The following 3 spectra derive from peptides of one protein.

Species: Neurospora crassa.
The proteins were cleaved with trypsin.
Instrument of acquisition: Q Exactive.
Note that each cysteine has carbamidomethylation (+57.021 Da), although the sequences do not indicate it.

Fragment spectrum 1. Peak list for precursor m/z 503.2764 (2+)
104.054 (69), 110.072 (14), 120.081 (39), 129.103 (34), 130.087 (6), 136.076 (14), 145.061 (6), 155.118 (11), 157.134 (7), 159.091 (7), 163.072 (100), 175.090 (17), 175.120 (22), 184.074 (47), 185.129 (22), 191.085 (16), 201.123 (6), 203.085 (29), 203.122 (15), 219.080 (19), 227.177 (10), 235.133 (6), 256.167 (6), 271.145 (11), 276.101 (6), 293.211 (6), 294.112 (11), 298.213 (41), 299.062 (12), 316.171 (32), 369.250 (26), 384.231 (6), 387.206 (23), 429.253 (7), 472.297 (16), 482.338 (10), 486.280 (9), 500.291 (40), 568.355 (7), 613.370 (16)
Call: MALLALVMSG (confidence 0.99)
Ion assignments: M immonium 104.054 | y2-H2O 145.061 | AL-CO internal 157.134 | y2 163.072 | a2 175.090 | AL internal 185.129 | MS-CO internal 191.085 | b2 203.085 | MS internal 219.080 | LL internal 227.177 | y3-H2O 276.101 | y3 294.112 | ALL internal 298.213 | b3 316.171 | ALLA internal 369.250 | b4 429.253 | a5 472.297 | b5 500.291 | b6 613.370

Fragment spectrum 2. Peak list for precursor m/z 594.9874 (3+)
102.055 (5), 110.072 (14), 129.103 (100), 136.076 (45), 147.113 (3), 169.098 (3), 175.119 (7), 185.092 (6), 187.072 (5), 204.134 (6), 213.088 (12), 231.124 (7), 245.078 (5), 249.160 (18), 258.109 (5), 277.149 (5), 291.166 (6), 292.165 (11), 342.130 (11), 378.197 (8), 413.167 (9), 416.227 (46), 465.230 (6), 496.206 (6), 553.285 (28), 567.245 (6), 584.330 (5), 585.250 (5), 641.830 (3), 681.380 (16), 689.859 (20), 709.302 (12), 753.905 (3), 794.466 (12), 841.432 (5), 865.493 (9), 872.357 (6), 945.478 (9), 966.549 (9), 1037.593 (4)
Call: LYKPDEATALKHPSGR (confidence 0.99)
Ion assignments: E immonium 102.055 | H immonium 110.072 | Y immonium 136.076 | y1 175.119 | PS internal 185.092 | PD internal 213.088 | DE internal 245.078 | a2 249.160 | y5²⁺ 277.149 | YK internal 292.165 | PDE internal 342.130 | PDEA internal 413.167 | y4 416.227 | y5 553.285 | PDEATA internal 585.250 | y6 681.380 | y13²⁺ 689.859 | y14²⁺ 753.905 | y7 794.466 | y9 966.549 | y10 1037.593

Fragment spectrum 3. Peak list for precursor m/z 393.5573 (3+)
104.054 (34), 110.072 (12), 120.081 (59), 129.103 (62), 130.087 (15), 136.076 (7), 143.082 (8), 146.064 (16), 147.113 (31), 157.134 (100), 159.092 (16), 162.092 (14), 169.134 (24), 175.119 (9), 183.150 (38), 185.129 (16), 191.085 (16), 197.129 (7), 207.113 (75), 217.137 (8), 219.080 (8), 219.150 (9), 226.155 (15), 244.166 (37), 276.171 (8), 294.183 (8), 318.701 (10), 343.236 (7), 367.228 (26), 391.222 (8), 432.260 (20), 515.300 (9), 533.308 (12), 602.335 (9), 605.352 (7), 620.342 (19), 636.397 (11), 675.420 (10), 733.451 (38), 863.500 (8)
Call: ALMSTGFKVPK (confidence 0.99)
Ion assignments: M immonium 104.054 | F immonium 120.081 | y1-H2O 129.103 | y1-NH3 130.087 | y1 147.113 | a2 157.134 | b2 185.129 | y2-H2O 226.155 | y2 244.166 | y3 343.236 | GFKV internal 432.260 | y6 675.420 | y8 863.500

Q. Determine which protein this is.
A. Multifunctional protein pyr-3 (pyr-3, Q7S8A6).